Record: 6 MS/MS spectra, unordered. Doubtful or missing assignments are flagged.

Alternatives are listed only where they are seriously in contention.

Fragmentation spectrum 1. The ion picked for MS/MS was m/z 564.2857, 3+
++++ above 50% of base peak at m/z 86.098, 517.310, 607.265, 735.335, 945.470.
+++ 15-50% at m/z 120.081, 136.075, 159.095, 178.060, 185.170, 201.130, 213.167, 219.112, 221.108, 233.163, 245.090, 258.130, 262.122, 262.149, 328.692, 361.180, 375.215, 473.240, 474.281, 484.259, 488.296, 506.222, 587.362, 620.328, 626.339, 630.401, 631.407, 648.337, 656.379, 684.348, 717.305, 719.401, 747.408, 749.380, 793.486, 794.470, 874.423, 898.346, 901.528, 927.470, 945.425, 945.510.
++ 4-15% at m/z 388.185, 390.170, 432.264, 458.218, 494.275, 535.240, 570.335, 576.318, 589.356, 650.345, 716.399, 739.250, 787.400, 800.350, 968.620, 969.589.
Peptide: no reliable match
Neutral mass: 1689.835 Da

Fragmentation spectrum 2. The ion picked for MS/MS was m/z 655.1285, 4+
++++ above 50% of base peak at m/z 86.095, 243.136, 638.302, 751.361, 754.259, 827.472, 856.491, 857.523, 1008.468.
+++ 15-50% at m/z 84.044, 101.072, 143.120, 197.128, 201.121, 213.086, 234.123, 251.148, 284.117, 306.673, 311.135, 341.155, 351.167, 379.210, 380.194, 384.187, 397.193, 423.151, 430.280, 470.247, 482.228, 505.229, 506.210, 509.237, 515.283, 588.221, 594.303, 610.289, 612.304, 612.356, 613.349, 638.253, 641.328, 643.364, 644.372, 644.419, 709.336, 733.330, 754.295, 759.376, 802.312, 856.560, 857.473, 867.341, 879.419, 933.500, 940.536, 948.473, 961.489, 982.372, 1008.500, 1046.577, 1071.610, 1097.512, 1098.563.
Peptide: no peptide assigned
Neutral mass: 2616.485 Da

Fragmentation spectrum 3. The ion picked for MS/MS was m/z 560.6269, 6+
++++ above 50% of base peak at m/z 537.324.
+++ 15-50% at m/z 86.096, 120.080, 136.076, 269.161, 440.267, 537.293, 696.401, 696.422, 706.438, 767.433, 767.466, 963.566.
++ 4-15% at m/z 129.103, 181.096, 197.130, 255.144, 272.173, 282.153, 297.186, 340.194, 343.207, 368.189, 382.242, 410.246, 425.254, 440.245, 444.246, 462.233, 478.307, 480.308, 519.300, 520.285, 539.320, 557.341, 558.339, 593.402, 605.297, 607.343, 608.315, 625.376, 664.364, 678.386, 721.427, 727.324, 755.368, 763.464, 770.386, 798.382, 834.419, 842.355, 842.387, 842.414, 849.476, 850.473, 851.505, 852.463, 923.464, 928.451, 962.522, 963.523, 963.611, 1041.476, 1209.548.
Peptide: none found
Neutral mass: 3357.718 Da

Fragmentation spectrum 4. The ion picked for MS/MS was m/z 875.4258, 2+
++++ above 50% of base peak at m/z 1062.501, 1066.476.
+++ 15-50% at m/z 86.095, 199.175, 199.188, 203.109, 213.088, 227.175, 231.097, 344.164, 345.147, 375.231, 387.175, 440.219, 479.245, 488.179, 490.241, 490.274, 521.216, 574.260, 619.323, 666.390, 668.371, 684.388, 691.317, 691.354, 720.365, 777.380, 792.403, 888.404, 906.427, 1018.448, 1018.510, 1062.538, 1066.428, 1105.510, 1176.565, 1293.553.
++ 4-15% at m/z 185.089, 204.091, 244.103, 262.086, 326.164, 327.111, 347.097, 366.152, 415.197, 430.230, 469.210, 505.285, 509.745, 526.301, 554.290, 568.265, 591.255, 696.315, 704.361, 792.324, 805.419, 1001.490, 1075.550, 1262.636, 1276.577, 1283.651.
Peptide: ILTENLC[+57.0215]EGTEDLDK (confidence 0.55)
Neutral mass: 1748.837 Da
Explained peaks:
86.095,Imm-L/I
227.175,b2
684.388,b6
1066.428,y9
1293.553,y11

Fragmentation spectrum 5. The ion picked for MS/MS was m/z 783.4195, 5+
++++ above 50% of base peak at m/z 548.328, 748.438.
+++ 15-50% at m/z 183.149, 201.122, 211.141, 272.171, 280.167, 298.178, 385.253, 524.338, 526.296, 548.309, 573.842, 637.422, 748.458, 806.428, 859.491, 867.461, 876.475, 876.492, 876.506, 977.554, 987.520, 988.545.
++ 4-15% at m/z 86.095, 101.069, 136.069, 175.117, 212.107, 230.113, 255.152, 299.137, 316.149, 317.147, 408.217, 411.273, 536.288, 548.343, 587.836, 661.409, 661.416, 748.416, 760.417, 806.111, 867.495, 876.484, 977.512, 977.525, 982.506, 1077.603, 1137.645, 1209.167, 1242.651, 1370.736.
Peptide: unassigned
Neutral mass: 3912.061 Da

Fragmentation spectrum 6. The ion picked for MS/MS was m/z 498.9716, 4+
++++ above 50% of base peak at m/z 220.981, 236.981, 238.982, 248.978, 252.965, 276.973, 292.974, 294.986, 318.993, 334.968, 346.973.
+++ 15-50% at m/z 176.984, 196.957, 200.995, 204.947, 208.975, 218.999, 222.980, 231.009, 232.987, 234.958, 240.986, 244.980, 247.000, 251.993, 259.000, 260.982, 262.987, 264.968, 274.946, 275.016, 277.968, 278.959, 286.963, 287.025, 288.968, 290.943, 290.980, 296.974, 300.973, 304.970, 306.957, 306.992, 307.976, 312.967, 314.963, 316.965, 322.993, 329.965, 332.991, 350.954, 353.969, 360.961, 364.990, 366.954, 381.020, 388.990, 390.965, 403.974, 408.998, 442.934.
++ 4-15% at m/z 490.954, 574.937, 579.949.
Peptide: unassigned
Neutral mass: 1991.857 Da

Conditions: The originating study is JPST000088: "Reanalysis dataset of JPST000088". The sample was taken from Homo sapiens. Human dermal fibroblast proteome digested, analysed without prefractionation on a two-meter-long monolithic silica C18 capillary column coupled to a TripleTOF 5600; searched with ProteinPilot, X!Tandem and Comet at 1% FDR. Proteins were subjected to digestion with trypsin. Which instrument? TripleTOF 5600.